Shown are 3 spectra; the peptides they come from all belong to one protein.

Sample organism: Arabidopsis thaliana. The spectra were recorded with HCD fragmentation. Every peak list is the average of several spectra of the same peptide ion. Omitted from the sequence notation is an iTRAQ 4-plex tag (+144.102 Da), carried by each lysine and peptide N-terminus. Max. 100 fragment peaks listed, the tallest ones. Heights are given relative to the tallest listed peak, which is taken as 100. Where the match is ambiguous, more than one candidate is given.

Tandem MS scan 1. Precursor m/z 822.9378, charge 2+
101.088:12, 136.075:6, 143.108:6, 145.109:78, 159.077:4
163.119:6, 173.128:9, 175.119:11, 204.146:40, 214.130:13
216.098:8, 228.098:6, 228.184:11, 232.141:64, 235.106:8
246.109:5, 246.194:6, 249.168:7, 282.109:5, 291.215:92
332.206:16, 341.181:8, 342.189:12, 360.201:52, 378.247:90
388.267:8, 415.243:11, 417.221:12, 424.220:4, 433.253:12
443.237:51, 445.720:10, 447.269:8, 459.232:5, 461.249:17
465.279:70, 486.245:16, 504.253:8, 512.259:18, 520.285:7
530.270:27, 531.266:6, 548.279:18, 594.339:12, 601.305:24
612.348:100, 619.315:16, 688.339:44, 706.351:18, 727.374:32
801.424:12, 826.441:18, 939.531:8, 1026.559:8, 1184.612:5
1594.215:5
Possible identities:
- SQTSASLVDFSSK: high
Explained peaks:
291.215  y1
378.247  y2
465.279  y3
612.348  y4
727.374  y5
826.441  y6
939.531  y7
1026.559  y8
232.141  b1
360.201  b2
461.249  b3
548.279  b4
619.315  b5
706.351  b6
447.269  y3-H2O
594.339  y4-H2O
342.189  b2-H2O
443.237  b3-H2O
530.270  b4-H2O
601.305  b5-H2O
688.339  b6-H2O
801.424  b7-H2O
204.146  a1
332.206  a2
433.253  a3
520.285  a4
159.077  int(SA)
228.098  int(SAS-H2O)
235.106  int(FS)
246.109  int(SAS)
145.109  whole tag
531.266  b4-H2O iso1

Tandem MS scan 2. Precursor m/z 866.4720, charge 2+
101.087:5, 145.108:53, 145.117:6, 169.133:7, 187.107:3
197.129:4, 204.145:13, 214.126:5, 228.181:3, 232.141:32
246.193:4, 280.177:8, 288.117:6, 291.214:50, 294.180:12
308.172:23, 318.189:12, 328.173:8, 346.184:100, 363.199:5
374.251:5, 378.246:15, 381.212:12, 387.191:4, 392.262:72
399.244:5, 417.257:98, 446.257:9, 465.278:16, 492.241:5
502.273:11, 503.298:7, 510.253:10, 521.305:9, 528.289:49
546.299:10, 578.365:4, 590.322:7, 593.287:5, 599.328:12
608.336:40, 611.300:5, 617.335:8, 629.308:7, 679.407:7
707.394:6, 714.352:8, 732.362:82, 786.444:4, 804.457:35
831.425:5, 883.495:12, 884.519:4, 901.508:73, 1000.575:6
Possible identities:
- SNVTADVPPVSETK: high
Explained peaks:
291.214  y1
392.262  y2
521.305  y3
608.336  y4
804.457  y6
901.508  y7
1000.575  y8
232.141  b1
346.184  b2
546.299  b4
617.335  b5
732.362  b6
831.425  b7
374.251  y2-H2O
503.298  y3-H2O
590.322  y4-H2O
786.444  y6-H2O
883.495  y7-H2O
328.173  b2-H2O
528.289  b4-H2O
599.328  b5-H2O
714.352  b6-H2O
204.145  a1
318.189  a2
417.257  a3
169.133  int(VP-CO)
187.107  int(VS)
197.129  int(VP)
288.117  int(TAD)
294.180  int(VPP)
381.212  int(PPVS)
387.191  int(VTAD)
510.253  int(PPVSE)
611.300  int(PPVSET)
145.108  whole tag

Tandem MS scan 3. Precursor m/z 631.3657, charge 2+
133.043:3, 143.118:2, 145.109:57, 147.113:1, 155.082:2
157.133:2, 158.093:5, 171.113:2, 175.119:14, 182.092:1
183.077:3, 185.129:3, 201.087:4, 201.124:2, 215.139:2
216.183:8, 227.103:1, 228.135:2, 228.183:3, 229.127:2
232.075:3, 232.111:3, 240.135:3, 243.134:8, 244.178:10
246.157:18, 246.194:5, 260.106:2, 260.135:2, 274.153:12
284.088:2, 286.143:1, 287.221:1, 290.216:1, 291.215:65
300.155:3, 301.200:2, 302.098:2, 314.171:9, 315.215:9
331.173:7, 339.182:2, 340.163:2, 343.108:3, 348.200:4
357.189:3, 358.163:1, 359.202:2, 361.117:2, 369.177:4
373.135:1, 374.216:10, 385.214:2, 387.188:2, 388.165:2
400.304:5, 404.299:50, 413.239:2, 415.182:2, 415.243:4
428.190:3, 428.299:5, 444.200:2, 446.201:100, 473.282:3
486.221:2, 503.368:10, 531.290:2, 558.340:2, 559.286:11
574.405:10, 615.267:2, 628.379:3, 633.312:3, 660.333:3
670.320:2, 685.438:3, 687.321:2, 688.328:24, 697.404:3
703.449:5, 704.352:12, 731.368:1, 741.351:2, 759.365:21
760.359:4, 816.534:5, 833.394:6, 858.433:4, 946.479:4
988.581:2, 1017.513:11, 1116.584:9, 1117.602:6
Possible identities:
- EGDIEAVLK: high
Explained peaks:
291.215  y1
404.299  y2
503.368  y3
574.405  y4
703.449  y5
816.534  y6
988.581  y8
274.153  b1
331.173  b2
446.201  b3
559.286  b4
688.328  b5
759.365  b6
858.433  b7
685.438  y5-H2O
428.190  b3-H2O
670.320  b5-H2O
741.351  b6-H2O
246.157  a1
531.290  a4
660.333  a5
731.368  a6
143.118  int(AV-CO)
171.113  int(AV)
183.077  int(EA-H2O)
201.087  int(EA)
215.139  int(IE-CO)
243.134  int(IE)
286.143  int(GDI)
300.155  int(EAV)
314.171  int(IEA)
358.163  int(DIE)
413.239  int(IEAV)
415.182  int(GDIE)
145.109  whole tag
760.359  b6 iso1

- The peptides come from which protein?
  Protein THYLAKOID FORMATION 1, chloroplastic (THF1, Q9SKT0).

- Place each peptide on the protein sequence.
  SNVTADVPPVSETK (58-71), SQTSASLVDFSSK (164-176), EGDIEAVLK (177-185).

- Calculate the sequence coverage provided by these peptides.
  Sequence coverage is 12% (36 of 300 residues).